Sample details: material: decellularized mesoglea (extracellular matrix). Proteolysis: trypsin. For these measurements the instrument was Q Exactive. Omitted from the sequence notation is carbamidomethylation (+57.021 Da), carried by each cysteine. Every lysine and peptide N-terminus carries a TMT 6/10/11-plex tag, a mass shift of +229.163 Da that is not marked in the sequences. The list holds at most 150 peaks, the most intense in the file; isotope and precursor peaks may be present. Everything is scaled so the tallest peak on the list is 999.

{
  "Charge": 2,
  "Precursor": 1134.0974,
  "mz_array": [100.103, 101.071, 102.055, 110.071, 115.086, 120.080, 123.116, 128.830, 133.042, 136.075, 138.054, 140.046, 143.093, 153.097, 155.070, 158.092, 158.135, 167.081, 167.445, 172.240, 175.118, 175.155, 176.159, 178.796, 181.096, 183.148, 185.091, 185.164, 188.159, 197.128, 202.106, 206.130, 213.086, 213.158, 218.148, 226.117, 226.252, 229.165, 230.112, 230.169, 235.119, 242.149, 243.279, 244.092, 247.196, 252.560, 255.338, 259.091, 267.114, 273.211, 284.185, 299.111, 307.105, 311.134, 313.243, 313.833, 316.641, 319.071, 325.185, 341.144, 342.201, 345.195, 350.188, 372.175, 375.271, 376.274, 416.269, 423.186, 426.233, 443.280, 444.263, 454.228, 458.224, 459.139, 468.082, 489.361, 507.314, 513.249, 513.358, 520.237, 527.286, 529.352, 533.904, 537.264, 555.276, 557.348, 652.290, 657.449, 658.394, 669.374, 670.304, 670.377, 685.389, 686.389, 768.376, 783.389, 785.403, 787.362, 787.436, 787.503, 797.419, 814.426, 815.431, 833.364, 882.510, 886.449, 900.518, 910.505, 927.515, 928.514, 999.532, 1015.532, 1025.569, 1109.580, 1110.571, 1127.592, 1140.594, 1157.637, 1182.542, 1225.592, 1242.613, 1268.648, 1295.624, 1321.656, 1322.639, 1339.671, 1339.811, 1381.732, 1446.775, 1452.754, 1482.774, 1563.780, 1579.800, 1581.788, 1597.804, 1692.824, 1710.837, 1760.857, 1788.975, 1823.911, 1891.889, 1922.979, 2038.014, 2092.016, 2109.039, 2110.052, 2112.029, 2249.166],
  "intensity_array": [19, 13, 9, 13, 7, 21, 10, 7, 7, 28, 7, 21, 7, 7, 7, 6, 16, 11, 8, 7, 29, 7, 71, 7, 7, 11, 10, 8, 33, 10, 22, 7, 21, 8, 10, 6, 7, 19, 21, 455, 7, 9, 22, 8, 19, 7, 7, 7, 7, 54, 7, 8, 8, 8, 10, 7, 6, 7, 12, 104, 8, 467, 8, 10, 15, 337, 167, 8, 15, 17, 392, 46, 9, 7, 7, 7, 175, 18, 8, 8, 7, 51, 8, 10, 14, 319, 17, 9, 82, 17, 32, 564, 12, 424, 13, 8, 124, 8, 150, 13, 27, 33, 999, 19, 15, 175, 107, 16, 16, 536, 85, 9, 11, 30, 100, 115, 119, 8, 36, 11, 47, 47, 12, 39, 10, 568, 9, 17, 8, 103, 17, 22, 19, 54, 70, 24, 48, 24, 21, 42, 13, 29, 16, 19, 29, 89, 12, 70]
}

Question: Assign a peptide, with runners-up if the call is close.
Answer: DVLEELPDQLTDYMK
Probability: 99%

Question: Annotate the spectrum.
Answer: y1 (376.274) | y2 (507.314) | y3 (670.377) | y4 (785.403) | y5 (886.449) | y6 (999.532) | y7 (1127.592) | y8 (1242.613) | y9 (1339.671) | y10 (1452.754) | y11 (1581.788) | y12 (1710.837) | y13 (1823.911) | y14 (1922.979) | b1 (345.195) | b2 (444.263) | b3 (557.348) | b4 (686.389) | b5 (815.431) | b6 (928.514) | b7 (1025.569) | b8 (1140.594) | b9 (1268.648) | b10 (1381.732) | b11 (1482.774) | b12 (1597.804) | b13 (1760.857) | y4-NH3 (768.376) | y7-H2O (1109.580) | y7-NH3 (1110.571) | y8-NH3 (1225.592) | y9-H2O (1321.656) | y9-NH3 (1322.639) | y11-H2O (1563.780) | y12-H2O (1692.824) | b5-H2O (797.419) | b6-H2O (910.505) | b12-H2O (1579.800) | a2 (416.269) | a3 (529.352) | a4 (658.394) | a5 (787.436) | a6 (900.518) | internal PD-CO (185.091) | internal VL-CO (185.164) | internal PD (213.086) | internal VL (213.158) | internal QL (242.149) | internal DQ (244.092) | internal EE (259.091) | internal PDQ (341.144) | internal VLE (342.201) | internal LEE (372.175) | internal LPDQ (454.228) | internal DQLT (458.224) | internal PDQLT (555.276) | internal PDQLTD (670.304) | immonium Q (101.071) | immonium E (102.055) | immonium Y (136.075) | whole tag (230.169)

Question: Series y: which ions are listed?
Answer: y1, y2, y3, y4, y5, y6, y7, y8, y9, y10, y11, y12, y13 and y14.

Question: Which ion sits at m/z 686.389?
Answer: m/z: 686.389 | Ion: b4 | Description: the first 4 residues (DVLE), charge 1+